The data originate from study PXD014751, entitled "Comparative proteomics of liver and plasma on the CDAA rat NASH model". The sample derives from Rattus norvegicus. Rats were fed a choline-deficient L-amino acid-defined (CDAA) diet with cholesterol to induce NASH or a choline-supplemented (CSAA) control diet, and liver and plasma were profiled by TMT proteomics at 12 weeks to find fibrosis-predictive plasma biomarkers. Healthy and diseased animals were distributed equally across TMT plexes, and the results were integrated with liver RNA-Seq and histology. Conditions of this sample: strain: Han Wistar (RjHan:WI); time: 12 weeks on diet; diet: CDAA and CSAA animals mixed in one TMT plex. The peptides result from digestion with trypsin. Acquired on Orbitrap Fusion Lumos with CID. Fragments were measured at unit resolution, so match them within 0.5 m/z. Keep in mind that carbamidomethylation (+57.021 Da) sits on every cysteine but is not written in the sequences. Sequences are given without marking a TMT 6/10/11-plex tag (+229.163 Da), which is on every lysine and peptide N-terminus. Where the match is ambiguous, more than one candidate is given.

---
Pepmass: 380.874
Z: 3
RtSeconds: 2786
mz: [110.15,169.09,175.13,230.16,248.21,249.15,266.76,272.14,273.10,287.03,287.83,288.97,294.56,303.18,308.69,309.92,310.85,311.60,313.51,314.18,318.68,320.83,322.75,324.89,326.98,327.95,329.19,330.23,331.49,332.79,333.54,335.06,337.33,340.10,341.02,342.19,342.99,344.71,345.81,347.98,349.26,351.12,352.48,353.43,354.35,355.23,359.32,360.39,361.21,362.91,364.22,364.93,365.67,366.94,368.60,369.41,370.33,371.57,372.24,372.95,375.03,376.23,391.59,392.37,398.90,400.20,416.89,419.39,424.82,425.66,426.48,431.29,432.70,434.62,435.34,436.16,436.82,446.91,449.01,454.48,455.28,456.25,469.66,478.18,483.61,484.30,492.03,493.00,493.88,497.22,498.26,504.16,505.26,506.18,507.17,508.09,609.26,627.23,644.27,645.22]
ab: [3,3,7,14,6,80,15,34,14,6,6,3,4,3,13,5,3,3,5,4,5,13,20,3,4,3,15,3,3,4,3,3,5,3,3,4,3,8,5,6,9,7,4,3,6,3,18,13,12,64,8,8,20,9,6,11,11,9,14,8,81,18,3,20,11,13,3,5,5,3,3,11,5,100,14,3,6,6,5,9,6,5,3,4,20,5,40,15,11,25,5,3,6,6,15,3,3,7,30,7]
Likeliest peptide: YNHPAGPR [0.99]
Modified residues: only the fixed ones
Monoisotopic mass: 1139.6039 Da
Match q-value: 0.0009
What each peak is: y1 175.13, y2 272.14, y3 329.19, y4 400.20, y5 497.22, y5++ 249.15, b2 507.17, b3 644.27, b3++ 322.75, b6++ 435.34, y5 13C 498.26, b2 13C 508.09, b3 13C 645.22